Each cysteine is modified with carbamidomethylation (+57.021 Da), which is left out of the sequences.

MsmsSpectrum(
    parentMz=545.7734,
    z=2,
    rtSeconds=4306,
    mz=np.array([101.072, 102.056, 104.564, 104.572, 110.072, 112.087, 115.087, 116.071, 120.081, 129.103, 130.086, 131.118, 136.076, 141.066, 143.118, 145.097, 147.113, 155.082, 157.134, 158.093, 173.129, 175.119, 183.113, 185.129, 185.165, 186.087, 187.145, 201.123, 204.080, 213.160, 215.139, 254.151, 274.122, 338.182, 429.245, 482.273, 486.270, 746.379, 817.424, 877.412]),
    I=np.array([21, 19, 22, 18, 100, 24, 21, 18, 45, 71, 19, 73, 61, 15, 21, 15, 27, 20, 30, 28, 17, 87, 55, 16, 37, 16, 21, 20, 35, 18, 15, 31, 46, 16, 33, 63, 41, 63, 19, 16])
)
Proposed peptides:
* LCAPYGPGQK, 0.99
Modifications: only the fixed ones
Chemical formula: C48H75N13O14S
Share of listed intensity explained: 30%
Bond coverage: 5 of 9
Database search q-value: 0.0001
From protein: UDP-glucose 4-epimerase (BB0124, A0A0H3LGF7)
Protein positions: 162-171
Interpreted peaks: 147.113 = y1; 429.245 = y4; 486.270 = y5; 746.379 = y7; 817.424 = y8; 274.122 = b2; 129.103 = y1-H2O; 130.086 = y1-NH3; 101.072 = imm. Q; 136.076 = imm. Y

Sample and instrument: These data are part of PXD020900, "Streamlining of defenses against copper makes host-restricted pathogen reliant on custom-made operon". The sample was obtained from Bordetella bronchiseptica. Conditions of this sample: material: cells; medium: Stainer-Scholte medium. Proteins were subjected to digestion with trypsin. Acquired on Q Exactive.